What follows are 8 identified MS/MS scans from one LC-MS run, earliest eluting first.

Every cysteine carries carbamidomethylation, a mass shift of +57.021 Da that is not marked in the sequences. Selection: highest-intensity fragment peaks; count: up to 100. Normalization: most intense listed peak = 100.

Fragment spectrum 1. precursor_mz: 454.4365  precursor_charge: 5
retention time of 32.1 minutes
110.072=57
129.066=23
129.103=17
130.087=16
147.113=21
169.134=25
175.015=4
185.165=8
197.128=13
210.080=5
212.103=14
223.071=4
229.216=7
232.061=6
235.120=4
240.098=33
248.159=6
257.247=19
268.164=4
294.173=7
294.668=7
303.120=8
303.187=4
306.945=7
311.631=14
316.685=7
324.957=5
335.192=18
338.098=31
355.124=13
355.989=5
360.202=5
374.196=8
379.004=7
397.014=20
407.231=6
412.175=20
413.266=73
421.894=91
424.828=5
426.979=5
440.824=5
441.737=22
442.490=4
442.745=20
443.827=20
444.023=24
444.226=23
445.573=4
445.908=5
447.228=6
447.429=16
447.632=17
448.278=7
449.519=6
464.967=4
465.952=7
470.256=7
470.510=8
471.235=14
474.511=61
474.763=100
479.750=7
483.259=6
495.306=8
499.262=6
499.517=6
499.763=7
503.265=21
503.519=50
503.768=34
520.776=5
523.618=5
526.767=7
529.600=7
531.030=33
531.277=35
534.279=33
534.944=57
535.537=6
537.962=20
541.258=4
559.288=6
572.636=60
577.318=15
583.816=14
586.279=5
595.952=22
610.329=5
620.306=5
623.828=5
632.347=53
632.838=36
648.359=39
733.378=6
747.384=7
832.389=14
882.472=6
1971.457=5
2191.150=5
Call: EQDQRPLHPVANPHAEISTK selected as M+1
Confidence: probable, 90%
Source protein: Cell growth-regulating nucleolar protein (LYAR, Q9NX58)
Protein positions: 149-168
Species: Homo sapiens
Annotated peaks:
immonium H	110.07
y1-H2O	129.10
y1-NH3	130.09
y1	147.11
b2-H2O	240.10
y2	248.16
PVA internal	268.16
y3	335.19
b3-H2O	355.12
y12^3	421.89
y8^2	441.74
y4	448.28
QRPL internal	495.31
y10^2	534.28
y5	577.32
y11^2	583.82
y12-NH3^2	623.83
y12^2	632.35
y6	648.36
y8	882.47

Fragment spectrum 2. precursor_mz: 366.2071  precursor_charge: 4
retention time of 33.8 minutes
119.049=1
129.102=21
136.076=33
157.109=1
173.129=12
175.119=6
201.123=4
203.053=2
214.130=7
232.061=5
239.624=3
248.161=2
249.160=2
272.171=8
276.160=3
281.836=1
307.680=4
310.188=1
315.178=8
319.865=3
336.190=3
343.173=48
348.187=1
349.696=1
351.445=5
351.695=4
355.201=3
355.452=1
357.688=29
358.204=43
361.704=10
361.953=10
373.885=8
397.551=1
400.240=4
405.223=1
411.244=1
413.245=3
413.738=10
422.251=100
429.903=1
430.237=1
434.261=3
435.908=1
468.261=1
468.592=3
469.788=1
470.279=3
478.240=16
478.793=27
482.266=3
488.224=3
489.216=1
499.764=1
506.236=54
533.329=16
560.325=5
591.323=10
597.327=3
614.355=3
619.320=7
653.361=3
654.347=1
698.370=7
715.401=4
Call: RGEYIKTWRPR
Confidence: secure, 99%
Annotated peaks:
immonium Y	136.08
y1-H2O	157.11
y1	175.12
b2	214.13
y2	272.17
y6^3	281.84
y4^2	307.68
a3	315.18
b3	343.17
y5^2	358.20
precursor-H2O^4	361.70
precursor-NH3^4	361.95
y8^3	373.89
b9^3	397.55
y3-NH3	411.24
y6-H2O^2	413.25
y6-NH3^2	413.74
y6^2	422.25
b10^3	429.90
b10^3 M+1	430.24
y10^3	435.91
y7-H2O^2	469.79
y7-NH3^2	470.28
a4	478.24
y7^2	478.79
b4-H2O	488.22
b4	506.24
y8^2	560.33
a5	591.32
y4-NH3	597.33
y4	614.36
b5	619.32
y10^2	653.36
y5-NH3	698.37
y5	715.40

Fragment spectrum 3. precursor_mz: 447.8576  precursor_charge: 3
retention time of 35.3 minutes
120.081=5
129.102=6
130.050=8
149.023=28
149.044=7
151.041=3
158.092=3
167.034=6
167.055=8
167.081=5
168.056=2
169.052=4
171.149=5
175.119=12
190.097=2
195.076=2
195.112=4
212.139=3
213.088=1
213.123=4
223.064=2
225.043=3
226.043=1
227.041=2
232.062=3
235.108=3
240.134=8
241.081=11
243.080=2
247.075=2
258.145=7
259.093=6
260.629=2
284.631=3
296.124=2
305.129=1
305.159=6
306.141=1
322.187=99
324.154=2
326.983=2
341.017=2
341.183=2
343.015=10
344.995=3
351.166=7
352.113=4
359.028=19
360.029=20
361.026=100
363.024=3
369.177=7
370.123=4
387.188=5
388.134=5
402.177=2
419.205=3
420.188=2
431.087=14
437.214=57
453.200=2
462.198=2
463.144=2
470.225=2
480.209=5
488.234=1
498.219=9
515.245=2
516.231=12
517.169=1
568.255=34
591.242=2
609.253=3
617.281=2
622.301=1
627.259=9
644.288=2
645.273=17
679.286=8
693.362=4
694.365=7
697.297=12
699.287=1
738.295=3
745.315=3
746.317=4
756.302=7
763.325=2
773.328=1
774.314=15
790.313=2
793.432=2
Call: KQ(deam)EEEEMDFR
Confidence: secure, 99%
Source protein: RAC-alpha serine/threonine-protein kinase (AKT1, P31749)
Protein positions: 112-121
Species: Homo sapiens
Annotated peaks:
immonium F	120.08
y1-NH3	158.09
y1	175.12
b2-H2O	240.13
Q(deam)E-H2O internal	241.08
MD internal	247.08
b2	258.15
Q(deam)E internal	259.09
y4^2	284.63
y2-NH3	305.16
y2	322.19
b3-H2O	369.18
Q(deam)EE-H2O internal	370.12
b3	387.19
Q(deam)EE internal	388.13
y3-H2O	419.21
y3-NH3	420.19
y3	437.21
a4	488.23
b4-H2O	498.22
b4	516.23
y4	568.26
a5	617.28
b5-H2O	627.26
b5	645.27
y5-H2O	679.29
y5	697.30
a6	746.32
b6-H2O	756.30
b6	774.31

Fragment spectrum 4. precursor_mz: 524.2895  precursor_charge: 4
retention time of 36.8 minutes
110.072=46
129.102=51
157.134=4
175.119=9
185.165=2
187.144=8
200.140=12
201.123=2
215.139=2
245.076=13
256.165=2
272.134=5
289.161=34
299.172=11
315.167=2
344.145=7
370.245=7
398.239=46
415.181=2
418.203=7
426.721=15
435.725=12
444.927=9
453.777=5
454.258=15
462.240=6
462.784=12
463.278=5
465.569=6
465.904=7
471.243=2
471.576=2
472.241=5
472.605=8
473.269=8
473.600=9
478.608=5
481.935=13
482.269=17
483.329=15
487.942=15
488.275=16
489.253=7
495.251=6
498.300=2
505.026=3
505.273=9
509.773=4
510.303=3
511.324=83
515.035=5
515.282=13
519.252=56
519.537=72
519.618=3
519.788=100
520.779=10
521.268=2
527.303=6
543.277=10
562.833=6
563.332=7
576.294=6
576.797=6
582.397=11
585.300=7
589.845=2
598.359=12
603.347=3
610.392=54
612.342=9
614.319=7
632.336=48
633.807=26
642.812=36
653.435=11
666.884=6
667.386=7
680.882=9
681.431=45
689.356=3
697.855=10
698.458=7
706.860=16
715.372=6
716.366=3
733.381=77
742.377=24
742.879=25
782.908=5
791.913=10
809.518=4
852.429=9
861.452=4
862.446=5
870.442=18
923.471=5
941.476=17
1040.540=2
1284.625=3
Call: (ac)-KEVIVAKDEVAHTLTENR
Confidence: probable, 90%
Source protein: RAC-alpha serine/threonine-protein kinase (AKT1, P31749)
Protein positions: 183-200
Species: Homo sapiens
Annotated peaks:
immonium H	110.07
y1	175.12
TL-CO internal	187.14
AK internal	200.14
TL internal	215.14
DE internal	245.08
y2-NH3	272.13
y2	289.16
AKD internal	315.17
DEV internal	344.15
DEVA internal	415.18
y3	418.20
y7-H2O^2	426.72
y7^2	435.73
y8-H2O^2	462.24
y8^2	471.24
y12^3	471.58
KDEV internal	472.24
y13^3	495.25
y4	519.25
precursor-H2O^4	519.79
y9^2	520.78
y10-H2O^2	576.29
y10-H2O^2 M+1	576.80
y10^2	585.30
y5-H2O	614.32
y5	632.34
y11-H2O^2	633.81
y11^2	642.81
y12-H2O^2	697.86
y12^2	706.86
y6-H2O	715.37
y6	733.38
y13^2	742.38
y13^2 M+1	742.88
y14-H2O^2	782.91
y14^2	791.91
y7-H2O	852.43
y7	870.44
y8-H2O	923.47
y8	941.48
y9	1040.54
y11	1284.63

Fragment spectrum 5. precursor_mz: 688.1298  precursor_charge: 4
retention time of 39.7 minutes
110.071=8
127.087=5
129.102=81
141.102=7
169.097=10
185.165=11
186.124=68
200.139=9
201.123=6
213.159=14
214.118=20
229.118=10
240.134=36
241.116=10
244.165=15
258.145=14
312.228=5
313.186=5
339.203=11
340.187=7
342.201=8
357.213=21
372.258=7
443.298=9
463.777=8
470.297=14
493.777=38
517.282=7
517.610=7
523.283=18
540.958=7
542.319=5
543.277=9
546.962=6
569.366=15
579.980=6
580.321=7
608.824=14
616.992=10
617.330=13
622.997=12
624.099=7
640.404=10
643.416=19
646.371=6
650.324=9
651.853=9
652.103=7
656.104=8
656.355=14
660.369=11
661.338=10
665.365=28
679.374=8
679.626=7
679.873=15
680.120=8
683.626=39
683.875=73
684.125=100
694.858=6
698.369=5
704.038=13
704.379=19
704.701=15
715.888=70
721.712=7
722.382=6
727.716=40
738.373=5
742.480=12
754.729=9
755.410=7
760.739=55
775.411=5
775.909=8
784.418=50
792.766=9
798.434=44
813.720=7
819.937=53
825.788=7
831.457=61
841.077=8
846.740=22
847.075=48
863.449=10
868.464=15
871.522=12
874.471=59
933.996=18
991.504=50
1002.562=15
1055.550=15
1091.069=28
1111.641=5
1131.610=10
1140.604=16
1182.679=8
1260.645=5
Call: KEVIVAKDEVAHTLTENRVLQNSR
Confidence: secure, 99%
Source protein: RAC-alpha serine/threonine-protein kinase (AKT1, P31749)
Protein positions: 183-206
Species: Homo sapiens
Annotated peaks:
immonium H	110.07
VI-CO internal	185.17
AK internal	200.14
EV-CO internal	201.12
VI internal	213.16
EV internal	229.12
b2-H2O	240.13
b2-NH3	241.12
b2	258.15
VIV internal	312.23
b3-H2O	339.20
b3-NH3	340.19
EVI internal	342.20
b3	357.21
b4	470.30
y8^2	493.78
y13^3	523.28
y14^3	546.96
b5	569.37
y15^3	579.98
y10^2	608.82
y5	617.33
y16^3	623.00
b6	640.40
b12-NH3^2	651.85
y23^4	656.10
y11-H2O^2	656.36
b12^2	660.37
y17^3	661.34
y11^2	665.37
precursor-H2O^4	683.63
precursor-NH3^4	683.88
precursor-NH3^4 M+1	684.13
y18^3	704.04
y12^2	715.89
y19^3	727.72
y20^3	760.74
y13-H2O^2	775.41
y13-NH3^2	775.91
y13^2	784.42
y21^3	798.43
y14^2	819.94
y22^3	831.46
y23^3	874.47
y16^2	934.00
y17^2	991.50
y18^2	1055.55
y19^2	1091.07
b10	1111.64
y20-H2O^2	1131.61
y20^2	1140.60
b11	1182.68

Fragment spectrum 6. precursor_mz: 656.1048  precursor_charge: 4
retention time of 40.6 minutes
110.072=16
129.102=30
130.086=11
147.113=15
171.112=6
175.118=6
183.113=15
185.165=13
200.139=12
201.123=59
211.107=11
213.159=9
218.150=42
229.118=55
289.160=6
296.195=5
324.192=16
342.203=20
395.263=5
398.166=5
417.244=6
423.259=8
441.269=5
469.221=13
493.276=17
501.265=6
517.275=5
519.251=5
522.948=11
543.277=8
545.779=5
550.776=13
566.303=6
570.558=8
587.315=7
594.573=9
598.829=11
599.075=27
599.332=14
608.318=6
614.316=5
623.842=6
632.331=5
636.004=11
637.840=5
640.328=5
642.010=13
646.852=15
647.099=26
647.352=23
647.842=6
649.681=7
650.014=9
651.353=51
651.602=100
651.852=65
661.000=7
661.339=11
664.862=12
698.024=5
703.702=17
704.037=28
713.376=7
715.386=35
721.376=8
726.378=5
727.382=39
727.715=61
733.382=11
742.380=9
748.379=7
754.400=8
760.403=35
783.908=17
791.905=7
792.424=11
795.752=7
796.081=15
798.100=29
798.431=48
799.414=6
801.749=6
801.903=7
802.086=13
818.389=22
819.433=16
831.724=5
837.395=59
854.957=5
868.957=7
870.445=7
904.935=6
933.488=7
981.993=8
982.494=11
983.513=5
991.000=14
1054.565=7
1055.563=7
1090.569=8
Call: EVIVAKDEVAHTLTENRVLQNSR
Confidence: probable, 90%
Source protein: RAC-alpha serine/threonine-protein kinase (AKT1, P31749)
Protein positions: 184-206
Species: Homo sapiens
Annotated peaks:
immonium H	110.07
y1	175.12
a2	201.12
b2-H2O	211.11
b2	229.12
b3-H2O	324.19
b3	342.20
b4-H2O	423.26
b4	441.27
b11-H2O^2	587.32
y21^4	599.08
y5-H2O	599.33
y22^4	623.84
b17^3	636.00
b12-H2O^2	637.84
b12^2	646.85
b12^2 M+1	647.35
precursor-H2O^4	651.60
precursor-NH3^4	651.85
y17^3	661.34
y18^3	704.04
y19^3	727.72
y21^3	798.43
y17-H2O^2	982.49
b10	1054.57
y18^2	1055.56

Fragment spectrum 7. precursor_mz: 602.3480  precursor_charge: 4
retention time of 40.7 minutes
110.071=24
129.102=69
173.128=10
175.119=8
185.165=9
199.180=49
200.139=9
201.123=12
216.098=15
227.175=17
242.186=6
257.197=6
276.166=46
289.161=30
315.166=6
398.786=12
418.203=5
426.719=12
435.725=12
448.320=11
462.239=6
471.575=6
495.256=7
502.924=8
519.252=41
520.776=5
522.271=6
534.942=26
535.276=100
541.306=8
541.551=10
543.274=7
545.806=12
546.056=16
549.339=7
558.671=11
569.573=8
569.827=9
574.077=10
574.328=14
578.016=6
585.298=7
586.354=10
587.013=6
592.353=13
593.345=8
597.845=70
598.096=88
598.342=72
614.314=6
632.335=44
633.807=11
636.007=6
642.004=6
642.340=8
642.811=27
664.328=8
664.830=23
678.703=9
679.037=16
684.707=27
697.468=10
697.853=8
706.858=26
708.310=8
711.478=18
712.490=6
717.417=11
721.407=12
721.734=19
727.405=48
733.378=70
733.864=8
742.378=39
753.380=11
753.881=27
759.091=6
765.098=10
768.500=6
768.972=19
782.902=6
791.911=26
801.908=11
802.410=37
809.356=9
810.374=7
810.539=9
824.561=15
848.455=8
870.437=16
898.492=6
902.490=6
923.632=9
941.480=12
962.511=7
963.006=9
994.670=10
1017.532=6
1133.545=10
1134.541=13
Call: ILKKEVIVAKDEVAHTLTENR
Confidence: secure, 99%
Source protein: RAC-alpha serine/threonine-protein kinase (AKT1, P31749)
Protein positions: 180-200
Species: Homo sapiens
Annotated peaks:
immonium H	110.07
y1	175.12
a2	199.18
AK internal	200.14
b2	227.18
b4^2	242.19
KK internal	257.20
y2	289.16
AKD internal	315.17
y3	418.20
y7-H2O^2	426.72
y7^2	435.73
y8-H2O^2	462.24
y12^3	471.58
y13^3	495.26
y4	519.25
y9^2	520.78
y19^4	545.81
y19^4 M+1	546.06
b15^3	558.67
y20^4	574.08
y20^4 M+1	574.33
y10^2	585.30
b16^3	592.35
precursor-H2O^4	597.85
precursor-NH3^4	598.10
precursor-NH3^4 M+1	598.34
y5	632.34
y11-H2O^2	633.81
y17^3	642.00
y17^3 M+1	642.34
y11^2	642.81
y18^3	684.71
y12-H2O^2	697.85
y12^2	706.86
b6	711.48
y19^3	727.41
y6	733.38
y13-NH3^2	733.86
y13^2	742.38
y20^3	765.10
b14^2	768.97
y14-H2O^2	782.90
y14^2	791.91
b7	824.56
y15^2	848.46
y7	870.44
b8	923.63
y8	941.48
y17^2	962.51
y17^2 M+1	963.01
b9	994.67

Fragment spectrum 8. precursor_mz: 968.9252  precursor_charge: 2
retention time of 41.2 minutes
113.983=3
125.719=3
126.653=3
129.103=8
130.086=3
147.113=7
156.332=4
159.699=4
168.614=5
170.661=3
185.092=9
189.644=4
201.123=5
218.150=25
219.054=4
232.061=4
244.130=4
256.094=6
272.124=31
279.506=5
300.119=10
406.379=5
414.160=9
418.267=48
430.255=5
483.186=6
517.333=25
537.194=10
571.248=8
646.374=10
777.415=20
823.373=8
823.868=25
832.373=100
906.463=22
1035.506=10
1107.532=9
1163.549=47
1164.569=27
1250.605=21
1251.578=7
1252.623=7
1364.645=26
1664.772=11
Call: (ac)-SGSPSDNSGAEEMEVSLAK
Confidence: secure, 99%
Source protein: RAC-alpha serine/threonine-protein kinase (AKT1, P31749)
Protein positions: 122-140
Species: Homo sapiens
Annotated peaks:
y1-H2O	129.10
y1-NH3	130.09
y1	147.11
SP internal	185.09
y2-NH3	201.12
y2	218.15
b3-H2O	256.09
SPS internal	272.12
PSD internal	300.12
PSDN internal	414.16
y4	418.27
y5	517.33
y6	646.37
y7	777.42
y16-H2O^2	823.37
y16-NH3^2	823.87
y16^2	832.37
y8	906.46
y9	1035.51
y11	1163.55
y12	1250.61
y13	1364.65

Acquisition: Sample origin: Homo sapiens. Peptides were produced with trypsin as the protease. Ion dissociation was performed by HCD.